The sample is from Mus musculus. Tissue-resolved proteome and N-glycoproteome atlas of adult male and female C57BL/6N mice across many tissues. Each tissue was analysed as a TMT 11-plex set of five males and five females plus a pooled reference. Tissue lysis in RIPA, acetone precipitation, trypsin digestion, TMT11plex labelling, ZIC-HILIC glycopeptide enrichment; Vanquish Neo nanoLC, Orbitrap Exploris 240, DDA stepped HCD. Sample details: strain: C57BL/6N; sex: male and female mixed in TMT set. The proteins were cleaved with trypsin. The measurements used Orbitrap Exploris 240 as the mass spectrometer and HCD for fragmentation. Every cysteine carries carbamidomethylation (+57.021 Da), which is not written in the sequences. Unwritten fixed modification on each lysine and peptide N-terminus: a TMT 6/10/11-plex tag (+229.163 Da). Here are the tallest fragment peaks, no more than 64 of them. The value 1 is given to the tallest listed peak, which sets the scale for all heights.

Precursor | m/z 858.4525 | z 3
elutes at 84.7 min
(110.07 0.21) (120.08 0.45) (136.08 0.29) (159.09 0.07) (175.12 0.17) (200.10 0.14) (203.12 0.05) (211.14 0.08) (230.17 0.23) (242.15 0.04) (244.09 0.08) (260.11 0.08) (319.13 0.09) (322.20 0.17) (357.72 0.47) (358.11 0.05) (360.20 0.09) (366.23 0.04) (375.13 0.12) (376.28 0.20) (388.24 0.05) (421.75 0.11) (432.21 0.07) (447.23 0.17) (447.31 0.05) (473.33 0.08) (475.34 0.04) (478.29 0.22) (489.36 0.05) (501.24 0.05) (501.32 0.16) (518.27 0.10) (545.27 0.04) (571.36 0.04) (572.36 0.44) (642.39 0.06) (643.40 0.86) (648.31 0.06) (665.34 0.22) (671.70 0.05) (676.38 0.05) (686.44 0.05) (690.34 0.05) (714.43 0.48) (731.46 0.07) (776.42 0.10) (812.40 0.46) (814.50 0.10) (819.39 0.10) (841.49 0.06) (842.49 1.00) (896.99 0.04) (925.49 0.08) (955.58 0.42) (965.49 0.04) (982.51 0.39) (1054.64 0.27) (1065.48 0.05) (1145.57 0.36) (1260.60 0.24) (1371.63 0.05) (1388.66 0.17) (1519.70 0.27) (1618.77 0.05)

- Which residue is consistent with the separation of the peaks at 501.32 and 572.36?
  It works out to 71.04, which fits alanine (A) (residue mass 71.04).

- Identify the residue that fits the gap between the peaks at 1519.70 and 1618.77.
  The gap is 99.07, which matches valine (V), residue mass 99.07.

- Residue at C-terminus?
  Arginine, R.

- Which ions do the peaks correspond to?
  - 120.08: Imm-F
- 136.08: Imm-Y
- 175.12: y1
- 200.10: internal AQ
- 230.17: whole tag
- 242.15: internal QL
- 244.09: internal QD
- 260.11: internal MQ
- 360.20: y3
- 375.13: internal MQD
- 388.24: b2
- 447.23: y4
- 473.33: a3
- 501.24: y5-NH3
- 501.32: b3
- 518.27: y5
- 572.36: b4
- 643.40: b5
- 648.31: y6-NH3
- 665.34: y6
- 686.44: a6
- 714.43: b6
- 812.40: y7
- 814.50: a7
- 842.49: b7
- 925.49: y8
- 955.58: b8
- 982.51: y9
- 1054.64: b9
- 1145.57: y10
- 1260.60: y11
- 1371.63: y12-NH3
- 1388.66: y12
- 1519.70: y13
- 1618.77: y14

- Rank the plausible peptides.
  GTIAAAQLVMQDYGIFFASGQR (99%)

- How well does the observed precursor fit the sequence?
  The m/z calculates to 858.4510, so the error is +1.8 ppm.

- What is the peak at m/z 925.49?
  m/z 925.49: y8, the last 8 residues (IFFASGQR), charge 1+.

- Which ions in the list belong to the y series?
  y1, y3, y4, y5, y6, y7, y8, y9, y10, y11, y12, y13 and y14.